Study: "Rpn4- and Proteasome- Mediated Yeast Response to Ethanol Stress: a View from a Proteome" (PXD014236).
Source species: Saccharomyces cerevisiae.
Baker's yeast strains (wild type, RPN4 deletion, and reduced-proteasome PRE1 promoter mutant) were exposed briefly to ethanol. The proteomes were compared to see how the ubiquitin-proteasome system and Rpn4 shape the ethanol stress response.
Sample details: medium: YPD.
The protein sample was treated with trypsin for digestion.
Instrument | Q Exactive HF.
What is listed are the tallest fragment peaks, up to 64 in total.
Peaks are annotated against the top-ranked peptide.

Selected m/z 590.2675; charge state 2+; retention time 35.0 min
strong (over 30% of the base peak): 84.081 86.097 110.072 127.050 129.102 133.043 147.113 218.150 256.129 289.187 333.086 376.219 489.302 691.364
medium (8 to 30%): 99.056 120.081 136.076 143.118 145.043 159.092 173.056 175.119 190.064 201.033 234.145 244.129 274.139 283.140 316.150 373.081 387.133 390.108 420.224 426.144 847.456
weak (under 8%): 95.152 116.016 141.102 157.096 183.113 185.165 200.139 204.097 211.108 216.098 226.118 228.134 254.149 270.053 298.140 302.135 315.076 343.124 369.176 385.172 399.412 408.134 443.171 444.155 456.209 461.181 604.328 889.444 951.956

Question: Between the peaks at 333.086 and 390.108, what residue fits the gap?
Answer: Here the gap is 57.022, a match for glycine (G) with its residue mass of 57.021.

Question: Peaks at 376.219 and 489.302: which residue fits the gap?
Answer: A residue mass of 113.084, that of leucine or isoleucine (L/I), matches the observed gap of 113.083.

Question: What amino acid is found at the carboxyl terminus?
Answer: K, that is, lysine.

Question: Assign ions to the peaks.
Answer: 84.081 [imm K-NH3] | 86.097 [imm L/I] | 129.102 [y(1)-H2O] | 133.043 [a(1)] | 147.113 [y(1)] | 157.096 [int. GV] | 173.056 [int. GD] | 190.064 [a(2)] | 200.139 [y(2)-H2O] | 218.150 [y(2)] | 226.118 [int. GVS-H2O] | 244.129 [int. GVS] | 289.187 [y(3)] | 298.140 [int. SDL-H2O] | 302.135 [int. VSD] | 315.076 [b(3)-H2O] | 316.150 [int. SDL] | 333.086 [b(3)] | 376.219 [y(4)] | 390.108 [b(4)] | 489.302 [y(5)] | 604.328 [y(6)] | 691.364 [y(7)] | 847.456 [y(9)]

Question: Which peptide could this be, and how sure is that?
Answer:
1) C[Carbamidomethyl]GDGVSDLSAAK - 0.99

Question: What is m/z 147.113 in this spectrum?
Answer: The ion observed at m/z 147.113 is y(1). It represents the last residue (K), charge 1+.

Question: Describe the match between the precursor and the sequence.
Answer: Referenced to the computed m/z of 590.2692, the error is -2.8 ppm.

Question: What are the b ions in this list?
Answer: b3 and b4.